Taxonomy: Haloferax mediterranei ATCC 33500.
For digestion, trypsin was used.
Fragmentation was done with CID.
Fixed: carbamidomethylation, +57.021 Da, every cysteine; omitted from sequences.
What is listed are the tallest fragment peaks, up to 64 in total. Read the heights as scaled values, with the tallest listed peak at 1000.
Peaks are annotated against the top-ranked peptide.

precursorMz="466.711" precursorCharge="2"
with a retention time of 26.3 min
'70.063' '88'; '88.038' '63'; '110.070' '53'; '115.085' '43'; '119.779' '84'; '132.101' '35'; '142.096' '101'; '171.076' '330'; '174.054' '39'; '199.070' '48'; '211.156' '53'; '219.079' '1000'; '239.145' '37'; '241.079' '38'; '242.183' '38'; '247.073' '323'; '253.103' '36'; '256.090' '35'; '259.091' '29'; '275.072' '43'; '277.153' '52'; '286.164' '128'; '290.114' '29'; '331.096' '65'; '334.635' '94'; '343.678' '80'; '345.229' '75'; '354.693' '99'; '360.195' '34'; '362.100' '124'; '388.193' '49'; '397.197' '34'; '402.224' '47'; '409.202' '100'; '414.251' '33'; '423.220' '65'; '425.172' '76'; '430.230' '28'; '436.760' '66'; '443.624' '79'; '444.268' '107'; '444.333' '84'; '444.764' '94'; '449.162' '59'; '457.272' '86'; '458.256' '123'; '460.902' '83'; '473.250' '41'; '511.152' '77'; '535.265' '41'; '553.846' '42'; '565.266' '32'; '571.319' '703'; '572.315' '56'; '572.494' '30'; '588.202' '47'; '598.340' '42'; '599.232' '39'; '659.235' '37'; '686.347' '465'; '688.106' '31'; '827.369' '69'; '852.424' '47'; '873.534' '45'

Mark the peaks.
345.229 → y3+
571.319 → y5+
286.164 → y5++
686.347 → y6+
343.678 → y6++
409.202 → y7++
247.073 → b2+
362.100 → b3+
588.202 → b5+
659.235 → b6+
277.153 → y5-H2O++
88.038 → a1+
219.079 → a2+
70.063 → Imm-P

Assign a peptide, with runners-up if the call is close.
DMDPEAVR (very strong, 98%)

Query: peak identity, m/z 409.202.
The m/z 409.202 peak is y7++, meaning the last 7 residues (MDPEAVR), charge 2+.